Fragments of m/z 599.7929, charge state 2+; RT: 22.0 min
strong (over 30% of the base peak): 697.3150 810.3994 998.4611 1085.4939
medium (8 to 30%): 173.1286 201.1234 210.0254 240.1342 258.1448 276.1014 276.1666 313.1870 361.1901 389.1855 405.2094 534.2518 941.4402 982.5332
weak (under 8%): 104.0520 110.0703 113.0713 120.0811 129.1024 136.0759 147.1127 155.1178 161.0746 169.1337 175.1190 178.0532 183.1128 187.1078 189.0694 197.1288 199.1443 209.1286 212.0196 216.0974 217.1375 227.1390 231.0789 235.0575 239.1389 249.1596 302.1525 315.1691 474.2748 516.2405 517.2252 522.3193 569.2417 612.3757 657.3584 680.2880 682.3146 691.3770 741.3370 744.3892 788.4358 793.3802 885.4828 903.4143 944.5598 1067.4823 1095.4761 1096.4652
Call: ISGMIYEETR
Assignment confidence: firm
Calculated monoisotopic mass: 1197.5700 Da | Explained intensity: 83% | Bond coverage: 9 of 9 | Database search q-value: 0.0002 | Protein match: Histone H4 (ACA1_265870, L8HII7)
What each peak is: 175.12: y1; 276.17: y2; 405.21: y3; 534.25: y4; 697.32: y5; 810.40: y6; 941.44: y7; 998.46: y8; 1085.49: y9; 201.12: b2; 258.14: b3; 389.19: b4; 516.24: y4-H2O; 517.23: y4-NH3; 680.29: y5-NH3; 793.38: y6-NH3; 1067.48: y9-H2O; 183.11: b2-H2O; 240.13: b3-H2O; 173.13: a2; 361.19: a4; 161.07: int(GM-CO); 189.07: int(GM); 276.10: int(SGM); 302.15: int(GMI); 104.05: immonium M; 136.08: immonium Y

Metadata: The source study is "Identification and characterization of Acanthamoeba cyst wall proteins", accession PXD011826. Source organism: Acanthamoeba castellanii str. Neff. Proteolytic enzyme: trypsin.